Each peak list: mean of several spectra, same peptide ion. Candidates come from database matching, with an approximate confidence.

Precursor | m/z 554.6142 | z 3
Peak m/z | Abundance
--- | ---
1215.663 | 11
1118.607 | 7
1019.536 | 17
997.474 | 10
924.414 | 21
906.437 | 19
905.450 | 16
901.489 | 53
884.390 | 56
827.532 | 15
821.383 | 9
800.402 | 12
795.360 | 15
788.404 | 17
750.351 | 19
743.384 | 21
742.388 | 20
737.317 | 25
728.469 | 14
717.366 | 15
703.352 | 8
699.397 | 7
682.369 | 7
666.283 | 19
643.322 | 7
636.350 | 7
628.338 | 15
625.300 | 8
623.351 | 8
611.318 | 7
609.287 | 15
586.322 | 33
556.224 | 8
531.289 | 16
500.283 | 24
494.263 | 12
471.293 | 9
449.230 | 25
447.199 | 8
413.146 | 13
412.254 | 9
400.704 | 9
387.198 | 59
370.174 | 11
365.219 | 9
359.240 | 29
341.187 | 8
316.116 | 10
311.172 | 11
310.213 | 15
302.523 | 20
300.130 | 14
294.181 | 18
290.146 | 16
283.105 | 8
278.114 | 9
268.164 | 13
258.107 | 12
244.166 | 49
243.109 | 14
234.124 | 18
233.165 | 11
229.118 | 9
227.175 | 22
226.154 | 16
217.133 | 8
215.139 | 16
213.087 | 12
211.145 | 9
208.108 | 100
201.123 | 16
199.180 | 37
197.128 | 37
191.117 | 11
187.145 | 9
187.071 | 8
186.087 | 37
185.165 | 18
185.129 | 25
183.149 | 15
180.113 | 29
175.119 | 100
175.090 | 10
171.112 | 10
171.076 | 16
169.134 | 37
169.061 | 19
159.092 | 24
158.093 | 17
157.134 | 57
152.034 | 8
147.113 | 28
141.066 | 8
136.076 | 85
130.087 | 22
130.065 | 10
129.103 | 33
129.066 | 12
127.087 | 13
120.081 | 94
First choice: GQNFPVLYN(deam)QLPDR
Estimated probability: 99%
Alternative assignments: none
Modifications: deamidation on N9; Molecular formula: C75H112N20O23; Calculated monoisotopic mass: 1660.8209 Da; From protein: Cyclic di-GMP-binding protein (bcsB, P37652); Organism: Escherichia coli; Order not shown by the fragments: G1-Q2, P5-V6, Y8-N9
Assignments: y1 at 175.119, imm F at 120.081, imm Y at 136.076, y3 at 387.198, b2 at 186.087, y4 at 500.283, b2-NH3 at 169.061, y7 at 906.437, a2 at 158.093, y2 at 290.146, int(PVL) at 310.213, y5 at 628.338, b3 at 300.130, y3-NH3 at 370.174, b4 at 447.199, b3-NH3 at 283.105, b6-H2O at 625.300, y5-NH3 at 611.318, b6 at 643.322

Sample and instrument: The sample material stems from Escherichia coli. The technique used to fragment the peptides was HCD.